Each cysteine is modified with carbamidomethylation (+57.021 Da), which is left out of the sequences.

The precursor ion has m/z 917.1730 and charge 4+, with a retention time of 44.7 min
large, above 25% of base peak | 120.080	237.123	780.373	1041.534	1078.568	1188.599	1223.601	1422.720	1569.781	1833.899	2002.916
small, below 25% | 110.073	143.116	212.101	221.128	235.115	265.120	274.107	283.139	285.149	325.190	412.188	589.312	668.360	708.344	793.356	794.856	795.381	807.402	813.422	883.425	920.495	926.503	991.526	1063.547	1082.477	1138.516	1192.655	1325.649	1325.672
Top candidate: TFPNLLVACDVCLCPYTSHGHCGLLSENGAFR
Reliability: weak
Precursor neutral mass: 3664.663 Da
Fragment ions:
780.37 y7
1063.55 y10
1223.60 y11
2002.92 y18
1138.52 y20^2
221.13 a2
110.07 Imm-H
120.08 Imm-F

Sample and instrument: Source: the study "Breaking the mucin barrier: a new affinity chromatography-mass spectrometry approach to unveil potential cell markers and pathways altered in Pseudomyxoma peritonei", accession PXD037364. Species listed for the study: Homo sapiens and Trypanosoma cruzi cruzi. The proteins had been digested by trypsin. Source instrument: TripleTOF 6600.